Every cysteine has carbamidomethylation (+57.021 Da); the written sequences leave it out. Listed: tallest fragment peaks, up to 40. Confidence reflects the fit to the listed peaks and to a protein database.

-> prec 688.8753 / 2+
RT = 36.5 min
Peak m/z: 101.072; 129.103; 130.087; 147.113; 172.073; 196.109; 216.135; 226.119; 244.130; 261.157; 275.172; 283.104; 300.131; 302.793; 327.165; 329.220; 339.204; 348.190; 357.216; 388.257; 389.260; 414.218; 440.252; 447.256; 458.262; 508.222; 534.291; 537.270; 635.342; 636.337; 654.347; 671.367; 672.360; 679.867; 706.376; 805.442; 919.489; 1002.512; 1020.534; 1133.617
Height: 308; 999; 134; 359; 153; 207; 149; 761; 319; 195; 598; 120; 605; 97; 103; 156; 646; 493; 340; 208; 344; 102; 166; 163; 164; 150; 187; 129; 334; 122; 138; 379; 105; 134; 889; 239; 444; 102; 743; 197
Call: (fo)-SKLTNVATSVSNK
Reliability: 85%
Other contenders: other (15%)
Formula: C57H101N17O22 | Precursor mass error: +3.9 ppm | Matched intensity: 72% | Bond coverage: 11 of 12 | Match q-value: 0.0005 | Precursor neutral mass: 1375.736 Da | Order not fixed by the main ion series: S1-K2
Peak identities:
| m/z | ion |
|---|---|
| 129.103 | y1-H2O |
| 130.087 | y1-NH3 |
| 147.113 | y1 |
| 216.135 | a2 |
| 226.119 | b2-H2O |
| 244.130 | b2 |
| 261.157 | y2 |
| 329.220 | a3 |
| 339.204 | b3-H2O |
| 348.190 | y3 |
| 357.216 | b3 |
| 440.252 | b4-H2O |
| 447.256 | y4 |
| 458.262 | b4 |
| 534.291 | y5 |
| 635.342 | y6 |
| 654.347 | b6-NH3 |
| 671.367 | b6 |
| 679.867 | parent-H2O 2+ |
| 706.376 | y7 |
| 805.442 | y8 |
| 919.489 | y9 |
| 1020.534 | y10 |
| 1133.617 | y11 |

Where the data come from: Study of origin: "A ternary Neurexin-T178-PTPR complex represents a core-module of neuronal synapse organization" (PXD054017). Organisms in this study: Mus musculus and Rattus norvegicus. The digesting enzyme was trypsin. Fragmentation used: HCD.